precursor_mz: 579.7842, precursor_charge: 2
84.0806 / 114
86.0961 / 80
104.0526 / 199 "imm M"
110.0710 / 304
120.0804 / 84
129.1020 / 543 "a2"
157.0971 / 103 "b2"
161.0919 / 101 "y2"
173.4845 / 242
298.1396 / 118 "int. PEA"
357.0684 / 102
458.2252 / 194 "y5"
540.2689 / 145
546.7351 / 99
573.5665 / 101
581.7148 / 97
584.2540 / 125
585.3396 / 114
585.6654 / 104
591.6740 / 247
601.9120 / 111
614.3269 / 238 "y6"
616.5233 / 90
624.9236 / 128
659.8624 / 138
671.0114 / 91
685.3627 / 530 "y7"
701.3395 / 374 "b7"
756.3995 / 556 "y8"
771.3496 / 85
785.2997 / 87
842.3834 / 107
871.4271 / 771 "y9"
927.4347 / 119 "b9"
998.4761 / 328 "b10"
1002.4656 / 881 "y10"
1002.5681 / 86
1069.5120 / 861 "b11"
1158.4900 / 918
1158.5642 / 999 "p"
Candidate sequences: {"GVMDAARPEAAA": 0.99}
Mods: none
Formula: C47H79N15O17S
Precursor mass error: +3.4 ppm
Explained intensity: 65%
Protein: Cdc42 effector protein 5 (CDC42EP5, Q6NZY7)
Neutral mass: 1157.554 Da
Residues whose order the peaks leave open: G1-V2, P8-E9

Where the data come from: The analysed material came from Homo sapiens. Conditions of this sample: run type: fraction series; strain: SK-N-MC expressing HLA-A*02:01; material: cells; health: Ewing sarcoma; treatment: untreated; extract: HLA class I peptides (bb7.2 immunoprecipitation); fraction: 2. Digestion: none; peptides measured without protease treatment. Instrument for these spectra: Orbitrap Fusion.